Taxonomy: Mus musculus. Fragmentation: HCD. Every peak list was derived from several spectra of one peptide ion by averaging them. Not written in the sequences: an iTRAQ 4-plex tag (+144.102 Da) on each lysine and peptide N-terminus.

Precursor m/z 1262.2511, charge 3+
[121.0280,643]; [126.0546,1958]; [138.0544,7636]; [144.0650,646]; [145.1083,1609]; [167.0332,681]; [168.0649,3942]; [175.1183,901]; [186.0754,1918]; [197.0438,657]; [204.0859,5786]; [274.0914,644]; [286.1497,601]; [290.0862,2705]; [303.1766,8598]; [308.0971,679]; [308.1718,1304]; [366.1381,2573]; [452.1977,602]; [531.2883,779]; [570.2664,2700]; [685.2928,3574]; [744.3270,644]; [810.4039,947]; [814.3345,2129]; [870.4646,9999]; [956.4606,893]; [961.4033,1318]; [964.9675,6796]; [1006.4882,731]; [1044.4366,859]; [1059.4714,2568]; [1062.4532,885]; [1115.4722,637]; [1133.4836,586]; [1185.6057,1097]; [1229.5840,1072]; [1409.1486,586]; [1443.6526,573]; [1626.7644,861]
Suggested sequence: YFDDEFTAQSITIT(+79.97)PPDRYDSLDPLELDQR, probability 80% / YFDDEFTAQS(+79.97)ITITPPDRYDSLDPLELDQR, probability 15%
Same sequence; the site is what is uncertain.
Source protein: RAC-beta serine/threonine-protein kinase (Akt2, Q60823)
Peaks accounted for (first sequence):
  870.46 y7
  303.18 y2
  964.97 y16²⁺
  685.29 b4
  570.27 b3
  814.33 b5
  145.11 intact tag
  961.40 b6
  308.17 b1
  1185.61 y10
  1229.58 prec-H3PO4³⁺
  810.40 y13²⁺
  175.12 y1
  956.46 y16-NH3²⁺
  1062.45 b7
  1044.44 b7-H2O
  531.29 y4
  1006.49 y17-H3PO4²⁺
  744.33 int(PPDRYD)
  1115.47 b8-H2O
  286.15 y2-NH3
  1409.15 b23-H3PO4²⁺
  1133.48 b8
  1443.65 b11-H2O